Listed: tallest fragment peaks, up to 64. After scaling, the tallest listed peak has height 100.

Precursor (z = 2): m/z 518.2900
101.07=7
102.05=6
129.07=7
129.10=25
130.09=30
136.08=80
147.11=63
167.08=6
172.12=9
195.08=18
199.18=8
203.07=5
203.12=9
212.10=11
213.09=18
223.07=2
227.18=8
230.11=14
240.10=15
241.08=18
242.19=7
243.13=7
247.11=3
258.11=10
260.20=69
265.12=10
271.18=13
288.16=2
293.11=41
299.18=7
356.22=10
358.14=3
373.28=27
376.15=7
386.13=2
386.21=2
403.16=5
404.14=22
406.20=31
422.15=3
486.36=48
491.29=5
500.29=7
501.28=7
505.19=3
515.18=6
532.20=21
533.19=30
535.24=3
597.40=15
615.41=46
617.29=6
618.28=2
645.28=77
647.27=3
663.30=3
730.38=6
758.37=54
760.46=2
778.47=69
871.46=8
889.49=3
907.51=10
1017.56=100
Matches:
  QEYELIIK (99%)
Modified residues: none | Theoretical neutral mass: 1034.5648 Da | Intensity explained: 77% | Cleavages seen: 7 of 7 | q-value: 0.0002 | Stretches of unproven order: none
Peak annotations: y1 (147.11), y2 (260.20), y3 (373.28), y4 (486.36), y5 (615.41), y6 (778.47), y7 (907.51), b2 (258.11), b5 (663.30), y1-H2O (129.10), y1-NH3 (130.09), y2-H2O (242.19), y5-H2O (597.40), y6-H2O (760.46), b2-H2O (240.10), b2-NH3 (241.08), b3-H2O (403.16), b3-NH3 (404.14), b4-H2O (532.20), b4-NH3 (533.19), b5-H2O (645.28), b6-H2O (758.37), b7-H2O (871.46), a1 (101.07), a2 (230.11), internal LI-CO (199.18), internal LI (227.18), internal EL (243.13), internal EY-CO (265.12), internal EY (293.11), internal ELI (356.22), internal YEL (406.20), internal EYE (422.15), internal EYEL (535.24), imm. E (102.05), imm. Y (136.08)

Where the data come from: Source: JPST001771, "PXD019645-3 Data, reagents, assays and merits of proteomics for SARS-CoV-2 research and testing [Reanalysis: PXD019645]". The sample: material: cells. Digestion protease: trypsin. The instrument was Orbitrap Fusion Lumos.